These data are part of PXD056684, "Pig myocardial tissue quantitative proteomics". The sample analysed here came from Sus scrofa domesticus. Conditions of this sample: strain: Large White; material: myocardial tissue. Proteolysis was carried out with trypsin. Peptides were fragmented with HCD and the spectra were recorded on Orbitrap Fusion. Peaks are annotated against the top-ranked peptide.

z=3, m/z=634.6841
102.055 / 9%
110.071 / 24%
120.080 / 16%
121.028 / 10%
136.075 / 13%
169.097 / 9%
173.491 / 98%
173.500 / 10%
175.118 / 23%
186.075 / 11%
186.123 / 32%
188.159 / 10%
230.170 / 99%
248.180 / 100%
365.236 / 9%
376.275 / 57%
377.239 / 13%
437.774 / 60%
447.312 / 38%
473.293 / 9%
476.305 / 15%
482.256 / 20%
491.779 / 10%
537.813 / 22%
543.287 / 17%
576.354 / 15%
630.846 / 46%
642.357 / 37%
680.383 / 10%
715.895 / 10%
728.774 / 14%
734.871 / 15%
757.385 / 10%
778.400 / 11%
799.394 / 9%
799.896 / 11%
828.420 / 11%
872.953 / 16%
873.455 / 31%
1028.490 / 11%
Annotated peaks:
* 175.118 = y(1) +R
* 543.287 = y(5)
* 642.357 = y(6) +V
* 757.385 = y(7) +D
* 828.420 = y(8) +A
* 1028.490 = y(10) +AE
* 437.774 = b(4)++
* 473.293 = b(5)++ +A
* 537.813 = b(6)++ +E
* 630.846 = b(8)++ +AD
* 680.383 = b(9)++ +V
* 715.895 = b(10)++ +A
* 102.055 = immonium E
* 230.170 = cleaved tag
Interpretation: [+229.1629]-K[+229.1629]ATDAEADVASLN[-17.0265]R
Probability correct: 70%
Neutral mass: 1901.030 Da